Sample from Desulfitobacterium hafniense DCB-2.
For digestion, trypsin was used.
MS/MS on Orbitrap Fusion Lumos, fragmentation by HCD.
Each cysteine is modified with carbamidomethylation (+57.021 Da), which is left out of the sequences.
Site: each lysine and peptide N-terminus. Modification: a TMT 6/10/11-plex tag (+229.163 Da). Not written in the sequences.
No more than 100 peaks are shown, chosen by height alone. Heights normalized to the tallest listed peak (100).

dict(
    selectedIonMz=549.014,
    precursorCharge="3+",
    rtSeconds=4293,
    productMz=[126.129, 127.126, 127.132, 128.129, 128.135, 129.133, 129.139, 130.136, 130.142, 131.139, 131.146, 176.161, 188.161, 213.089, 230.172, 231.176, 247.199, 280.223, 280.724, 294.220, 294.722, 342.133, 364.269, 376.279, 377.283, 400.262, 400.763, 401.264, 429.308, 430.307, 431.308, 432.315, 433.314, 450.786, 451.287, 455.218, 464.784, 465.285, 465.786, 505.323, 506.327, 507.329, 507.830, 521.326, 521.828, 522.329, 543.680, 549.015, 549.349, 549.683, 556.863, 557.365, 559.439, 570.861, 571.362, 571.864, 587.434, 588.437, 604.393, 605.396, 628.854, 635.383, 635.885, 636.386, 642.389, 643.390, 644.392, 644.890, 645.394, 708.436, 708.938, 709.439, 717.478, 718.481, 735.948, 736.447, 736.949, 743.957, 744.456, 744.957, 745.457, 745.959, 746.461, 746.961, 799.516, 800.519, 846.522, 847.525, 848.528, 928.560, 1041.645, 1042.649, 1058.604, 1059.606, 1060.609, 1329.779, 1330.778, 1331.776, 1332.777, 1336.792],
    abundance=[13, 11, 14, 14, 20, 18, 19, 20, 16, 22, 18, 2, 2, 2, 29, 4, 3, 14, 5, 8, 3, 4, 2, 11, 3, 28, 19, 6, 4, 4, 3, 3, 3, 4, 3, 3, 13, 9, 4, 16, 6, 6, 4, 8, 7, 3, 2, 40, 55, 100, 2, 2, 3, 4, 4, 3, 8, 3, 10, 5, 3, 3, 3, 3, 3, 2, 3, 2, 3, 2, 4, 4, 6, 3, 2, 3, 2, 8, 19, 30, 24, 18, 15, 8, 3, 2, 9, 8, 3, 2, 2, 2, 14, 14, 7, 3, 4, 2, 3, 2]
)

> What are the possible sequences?
KPDELVEK (very high, 99%)

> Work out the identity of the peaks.
reporter ion	126.13
reporter ion	127.13
reporter ion	127.13
reporter ion	128.13
reporter ion	128.14
reporter ion	129.13
reporter ion	129.14
reporter ion	130.14
reporter ion	130.14
reporter ion	131.14
reporter ion	131.15
tag ion	230.17
tag ion 13C	231.18
b_1²⁺	294.22
b_1²⁺ 13C	294.72
PDE internal	342.13
y_1	376.28
y_1 13C	377.28
b_3²⁺	400.26
b_3²⁺ 13C	400.76
b_3²⁺ 13C2	401.26
PDEL internal	455.22
b_4²⁺	464.78
b_4²⁺ 13C	465.29
b_4²⁺ 13C2	465.79
y_2	505.32
y_2 13C	506.33
b_5²⁺	521.33
b_5²⁺ 13C	521.83
b_5²⁺ 13C2	522.33
p³⁺	549.02
p³⁺ 13C	549.35
p³⁺ 13C2	549.68
a_1	559.44
b_6²⁺	570.86
b_6²⁺ 13C	571.36
b_6²⁺ 13C2	571.86
b_1	587.43
b_1 13C	588.44
y_3	604.39
y_3 13C	605.40
b_7²⁺	635.38
b_7²⁺ 13C	635.89
b_7²⁺ 13C2	636.39
y_4	717.48
y_4 13C	718.48
b_3	799.52
b_3 13C	800.52
y_5	846.52
y_5 13C	847.53
y_5 13C2	848.53
b_4	928.56
b_5	1041.65
b_5 13C	1042.65
y_7	1058.60
y_7 13C	1059.61
y_7 13C2	1060.61

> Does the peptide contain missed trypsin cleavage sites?
The peptide contains none.

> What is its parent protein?
DUF1858 domain-containing protein (Dhaf_4076, B8FT69), residues 50 to 57.